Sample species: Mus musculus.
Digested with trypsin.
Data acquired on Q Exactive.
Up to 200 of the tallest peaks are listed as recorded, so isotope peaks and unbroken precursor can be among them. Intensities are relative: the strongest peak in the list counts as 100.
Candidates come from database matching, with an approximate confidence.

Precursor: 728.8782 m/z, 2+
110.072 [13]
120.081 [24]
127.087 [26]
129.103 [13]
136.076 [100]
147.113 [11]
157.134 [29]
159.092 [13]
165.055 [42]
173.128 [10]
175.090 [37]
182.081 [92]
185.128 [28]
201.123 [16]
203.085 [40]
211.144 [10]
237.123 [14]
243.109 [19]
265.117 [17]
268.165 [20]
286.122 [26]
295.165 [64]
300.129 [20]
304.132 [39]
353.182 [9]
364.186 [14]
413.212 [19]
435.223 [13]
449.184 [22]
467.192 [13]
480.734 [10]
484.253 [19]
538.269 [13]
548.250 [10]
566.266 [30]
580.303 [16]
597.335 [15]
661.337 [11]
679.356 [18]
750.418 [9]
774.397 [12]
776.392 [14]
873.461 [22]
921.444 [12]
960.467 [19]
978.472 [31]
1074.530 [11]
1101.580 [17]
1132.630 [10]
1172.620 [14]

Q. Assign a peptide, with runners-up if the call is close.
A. AMTYVINQGLALY
ID confidence: confident, 99%

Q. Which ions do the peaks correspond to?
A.
mz,ion
182.081,y1
295.165,y2
203.085,b2
304.132,b3
467.192,b4
566.266,b5
921.444,b8
978.472,b9
286.122,b3-H2O
449.184,b4-H2O
548.250,b5-H2O
661.337,b6-H2O
960.467,b9-H2O
1074.530,b10-NH3
175.090,a2
538.269,a5
157.134,int(LA-CO)
185.128,int(LA)
237.123,int(TY-CO)
243.109,int(NQ)
265.117,int(TY)
300.129,int(NQG)
364.186,int(TYV)
413.212,int(INQG)
136.076,Imm-Y

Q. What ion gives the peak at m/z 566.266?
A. The peak at m/z 566.266 comes from b5, that is, the first 5 residues (AMTYV), charge 1+.

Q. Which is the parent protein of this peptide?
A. Voltage-gated potassium channel subunit beta-3 (Kcnab3, P97382), residues 58 to 70.

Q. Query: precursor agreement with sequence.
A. The error is -0.9 ppm relative to the theoretical m/z of 728.8789.

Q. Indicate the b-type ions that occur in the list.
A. b2, b3, b4, b5, b8 and b9.